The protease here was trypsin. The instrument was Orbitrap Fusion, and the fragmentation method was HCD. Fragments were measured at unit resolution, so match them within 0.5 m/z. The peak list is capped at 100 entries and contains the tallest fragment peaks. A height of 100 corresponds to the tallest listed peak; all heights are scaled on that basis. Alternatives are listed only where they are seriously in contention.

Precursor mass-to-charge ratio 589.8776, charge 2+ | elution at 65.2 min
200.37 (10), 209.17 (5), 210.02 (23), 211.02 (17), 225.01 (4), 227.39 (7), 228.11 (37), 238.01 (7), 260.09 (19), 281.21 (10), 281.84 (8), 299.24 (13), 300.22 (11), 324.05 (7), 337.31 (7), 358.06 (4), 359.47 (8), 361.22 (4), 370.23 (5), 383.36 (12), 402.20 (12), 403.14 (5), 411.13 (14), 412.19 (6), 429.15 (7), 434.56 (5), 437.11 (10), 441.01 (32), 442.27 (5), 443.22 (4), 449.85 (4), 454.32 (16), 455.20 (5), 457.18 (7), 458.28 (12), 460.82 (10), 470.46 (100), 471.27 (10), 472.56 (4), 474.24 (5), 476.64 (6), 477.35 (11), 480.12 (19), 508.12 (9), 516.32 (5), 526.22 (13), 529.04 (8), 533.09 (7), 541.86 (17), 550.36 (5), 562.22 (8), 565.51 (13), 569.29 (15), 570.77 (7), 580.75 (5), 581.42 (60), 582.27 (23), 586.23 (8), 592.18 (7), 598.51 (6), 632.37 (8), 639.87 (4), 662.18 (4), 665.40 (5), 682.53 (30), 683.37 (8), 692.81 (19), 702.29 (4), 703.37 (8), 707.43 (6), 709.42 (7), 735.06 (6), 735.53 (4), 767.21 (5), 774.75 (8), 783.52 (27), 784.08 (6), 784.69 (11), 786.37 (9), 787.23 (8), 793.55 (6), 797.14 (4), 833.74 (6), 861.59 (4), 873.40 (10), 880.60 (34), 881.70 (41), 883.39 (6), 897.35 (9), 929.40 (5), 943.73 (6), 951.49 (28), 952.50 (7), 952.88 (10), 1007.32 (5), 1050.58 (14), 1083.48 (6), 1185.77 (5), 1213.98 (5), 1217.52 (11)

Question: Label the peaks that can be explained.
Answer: 260.09 is y2 | 470.46 is y4 | 569.29 is y5 | 682.53 is y6 | 783.52 is y7 | 880.60 is y8 | 441.01 is y8(2+) | 951.49 is y9 | 1050.58 is y10 | 228.11 is b2 | 299.24 is b3 | 709.42 is b7 | 665.40 is y6-17 | 210.02 is b2-18 | 281.21 is b3-18 | 480.12 is b5-17 | 471.27 is y4+i | 683.37 is y6+i | 952.50 is y9+i

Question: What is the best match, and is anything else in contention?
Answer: QVAPTLVPLLK, very strong, 99%

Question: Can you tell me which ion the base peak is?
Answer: m/z 470.46 is y4: the last 4 residues (PLLK), charge 1+.

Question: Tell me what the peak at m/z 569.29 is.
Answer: Identity of m/z 569.29: y5 - the last 5 residues (VPLLK), charge 1+.

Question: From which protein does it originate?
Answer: Emb2734 (AXX17_At5g19740, A0A178UQ41), residues 713 to 723 (other genes whose proteins hold it: 1).

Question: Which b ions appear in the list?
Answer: b2, b3 and b7.